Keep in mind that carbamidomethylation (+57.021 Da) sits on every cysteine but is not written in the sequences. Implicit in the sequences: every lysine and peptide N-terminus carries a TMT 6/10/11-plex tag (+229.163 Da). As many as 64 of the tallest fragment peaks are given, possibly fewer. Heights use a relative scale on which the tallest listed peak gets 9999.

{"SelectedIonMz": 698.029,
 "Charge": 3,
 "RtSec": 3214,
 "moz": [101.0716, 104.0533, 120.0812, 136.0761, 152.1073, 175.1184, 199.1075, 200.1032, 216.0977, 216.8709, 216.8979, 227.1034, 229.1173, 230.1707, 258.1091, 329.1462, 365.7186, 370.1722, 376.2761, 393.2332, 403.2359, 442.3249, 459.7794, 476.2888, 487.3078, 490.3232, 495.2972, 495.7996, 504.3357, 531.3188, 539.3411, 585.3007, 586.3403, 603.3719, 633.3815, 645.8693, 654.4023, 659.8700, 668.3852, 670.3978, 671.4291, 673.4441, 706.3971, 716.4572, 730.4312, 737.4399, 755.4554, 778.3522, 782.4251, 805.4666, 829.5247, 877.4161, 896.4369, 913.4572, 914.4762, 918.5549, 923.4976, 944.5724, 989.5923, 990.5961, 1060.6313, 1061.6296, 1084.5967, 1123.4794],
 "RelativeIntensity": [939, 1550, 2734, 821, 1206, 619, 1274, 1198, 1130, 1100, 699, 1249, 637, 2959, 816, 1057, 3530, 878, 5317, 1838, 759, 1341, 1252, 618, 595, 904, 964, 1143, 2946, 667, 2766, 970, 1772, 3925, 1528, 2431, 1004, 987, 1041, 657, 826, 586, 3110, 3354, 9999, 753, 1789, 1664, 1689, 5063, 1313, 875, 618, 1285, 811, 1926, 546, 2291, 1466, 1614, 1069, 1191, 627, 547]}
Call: VIPDTLTDMVNQMTER
Estimated confidence: 90%
Not ruled out: nothing close
Monoisotopic mass: 2091.0543 Da; Share of listed intensity explained: 14%; Cleavages seen: 8 of 15; Order not shown by the fragments: V1-I2, P3-D4, L6-T7, N11-E15
Ion assignments: 101.07 = immonium Q; 104.05 = immonium M; 175.12 = y1; 230.17 = cleaved tag; 442.32 = b2; 654.40 = b4; 737.44 = b5-H2O; 755.46 = b5; 778.35 = y6; 877.42 = y7; 1084.60 = b8; 1123.48 = y9

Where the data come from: Taxon: Rattus norvegicus. Cleaved with trypsin. Acquisition details: instrument Q Exactive HF, fragmentation HCD.